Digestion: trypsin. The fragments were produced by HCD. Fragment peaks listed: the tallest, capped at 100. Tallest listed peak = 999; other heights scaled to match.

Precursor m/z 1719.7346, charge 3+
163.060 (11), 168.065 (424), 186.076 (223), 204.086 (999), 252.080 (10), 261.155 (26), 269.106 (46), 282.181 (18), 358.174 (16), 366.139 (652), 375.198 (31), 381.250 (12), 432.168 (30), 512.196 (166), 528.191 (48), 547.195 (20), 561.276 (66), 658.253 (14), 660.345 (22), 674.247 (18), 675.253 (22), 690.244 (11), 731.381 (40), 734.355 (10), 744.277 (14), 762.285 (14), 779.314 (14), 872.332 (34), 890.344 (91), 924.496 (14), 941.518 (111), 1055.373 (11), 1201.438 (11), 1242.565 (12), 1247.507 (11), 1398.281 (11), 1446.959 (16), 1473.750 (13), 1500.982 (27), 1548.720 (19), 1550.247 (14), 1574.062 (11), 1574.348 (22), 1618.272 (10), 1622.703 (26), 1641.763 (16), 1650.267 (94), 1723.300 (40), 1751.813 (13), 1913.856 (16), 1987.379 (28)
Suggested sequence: MHYDQSQPPYYNVTAM[+15.9949]NVPIAVWNGGK, glycosylated (about 2061 Da of glycan, composition uncertain)
Est. probability: 0.90
Precursor neutral mass: 5156.182 Da
Identified fragments: 168.065 (HexNAc-2H2O oxonium), 186.076 (HexNAc-H2O oxonium), 204.086 (HexNAc oxonium), 261.155 (y3), 269.106 (b2), 282.181 (int(PIA)), 358.174 (y4-NH3), 366.139 (HexHexNAc oxonium), 375.198 (y4), 381.250 (int(VPIA)), 432.168 (b3), 512.196 (HexHexNAcFuc oxonium), 528.191 (Hex2HexNAc oxonium), 547.195 (b4), 561.276 (y5), 660.345 (y6), 675.253 (b5), 731.381 (y7), 744.277 (b6-H2O), 762.285 (b6), 872.332 (b7-H2O), 890.344 (b7), 924.496 (y9-NH3), 941.518 (y9), 1247.507 (b10), 1473.750 (y14), 1548.720 (Y0 2+), 1650.267 (Y1 2+), 1913.856 (Y4 2+)